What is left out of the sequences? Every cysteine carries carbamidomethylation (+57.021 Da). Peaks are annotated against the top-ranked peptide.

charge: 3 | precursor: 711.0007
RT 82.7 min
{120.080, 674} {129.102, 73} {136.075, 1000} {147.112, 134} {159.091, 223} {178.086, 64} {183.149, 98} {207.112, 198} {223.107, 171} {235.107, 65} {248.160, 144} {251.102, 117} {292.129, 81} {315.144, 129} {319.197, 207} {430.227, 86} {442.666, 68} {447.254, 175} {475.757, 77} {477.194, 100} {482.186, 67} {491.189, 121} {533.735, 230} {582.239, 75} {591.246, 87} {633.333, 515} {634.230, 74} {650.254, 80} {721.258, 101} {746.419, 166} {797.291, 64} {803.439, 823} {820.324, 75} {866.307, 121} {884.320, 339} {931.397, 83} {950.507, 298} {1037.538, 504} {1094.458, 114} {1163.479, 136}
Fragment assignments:
- Imm-Y, 136.075
- y7, 803.439
- Imm-F, 120.080
- y5, 633.333
- y9, 1037.538
- b7, 884.320
- y8, 950.507
- Imm-W, 159.091
- y3, 319.197
- internal SF-CO, 207.112
- y4, 447.254
- a2, 223.107
- y6, 746.419
- y2, 248.160
- b10-H2O, 1163.479
- y1, 147.112
- internal WQ, 315.144
- b7-H2O, 866.307
- b8++, 491.189
- b2, 251.102
- b9, 1094.458
- b10++, 591.246
- y4-NH3, 430.227
- internal SFG, 292.129
- b5, 650.254
- y8++, 475.757
- b10-H2O++, 582.239
- b7-CH4SO, 820.324
- y1-H2O, 129.102
- b7++, 442.666
- b8-H2O++, 482.186
- internal SF, 235.107
- b6, 797.291
Best match: YSDFHM[Oxidation]SPLSFGLWQATK (near certain)
PTMs: oxidation on M6; Elemental formula: C99H139N23O28S; Calculated monoisotopic mass: 2129.9881 Da; Precursor error: -3.7 ppm; Explained intensity: 91%; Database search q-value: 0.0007; Protein match: Uncharacterized protein (NVIE_005910, A0A060HGU1); Position in protein: 111-128; Neutral mass: 2129.980 Da; Residues whose order the peaks leave open: Y1-S2, D3-H5

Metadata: Source organism: Nitrososphaera viennensis EN76. Experimental condition: strain: EN76; material: membrane protein complex (ammonia monooxygenase band); treatment: DSSO cross-linking; medium: freshwater medium with ammonium chloride and pyruvate, continuous culture; extract: DDM membrane extract, BN-PAGE band 7. The sample was digested using trypsin. Which instrument and fragmentation? Q Exactive HF and HCD.